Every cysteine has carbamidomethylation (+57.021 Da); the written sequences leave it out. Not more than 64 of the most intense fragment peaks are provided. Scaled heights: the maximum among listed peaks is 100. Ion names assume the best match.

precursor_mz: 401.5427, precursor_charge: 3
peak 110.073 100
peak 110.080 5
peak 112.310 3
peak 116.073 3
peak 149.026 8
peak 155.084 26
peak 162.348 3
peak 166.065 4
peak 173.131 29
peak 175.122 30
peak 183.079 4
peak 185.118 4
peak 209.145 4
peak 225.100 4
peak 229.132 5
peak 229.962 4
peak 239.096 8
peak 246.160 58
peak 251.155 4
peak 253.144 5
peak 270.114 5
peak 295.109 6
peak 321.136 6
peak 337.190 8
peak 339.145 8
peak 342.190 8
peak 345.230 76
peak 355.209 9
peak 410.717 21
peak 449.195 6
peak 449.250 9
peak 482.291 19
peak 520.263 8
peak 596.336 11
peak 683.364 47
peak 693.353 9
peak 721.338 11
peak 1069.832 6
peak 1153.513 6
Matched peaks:
- y1+ +R, 175.122
- y2+ +A, 246.160
- y3+ +V, 345.230
- y4+ +H, 482.291
- y5+ +N, 596.336
- y6+ +S, 683.364
- y6++, 342.190
- y7++ +H, 410.717
- b2+ +[Gln->pyro-Glu]-QA, 183.079
- b3+ +S, 270.114
- b5+ +IH, 520.263
- b7+ +SN, 721.338
- y2-NH3+, 229.132
- a2+, 155.084
- int(HS), 225.100
- int(IH), 251.155
- int(HSN-H2O), 321.136
- int(HSN), 339.145
- imm(H), 110.073
Candidate: [Gln->pyro-Glu]-QASIHSNHVAR (0.99)
Theoretical neutral mass: 1201.5952 Da; Precursor error: +9.2 ppm; Matched intensity: 76%; Bonds covered: 9 of 10; Source protein: G-protein coupled receptor 84 (GPR84, Q9NQS5); Position in protein: 219-229; Organism: Homo sapiens; Order taken from the database: Q1-A2

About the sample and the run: The sample under study is from Homo sapiens. Digestion protease: trypsin. MS2 fragmentation method: HCD.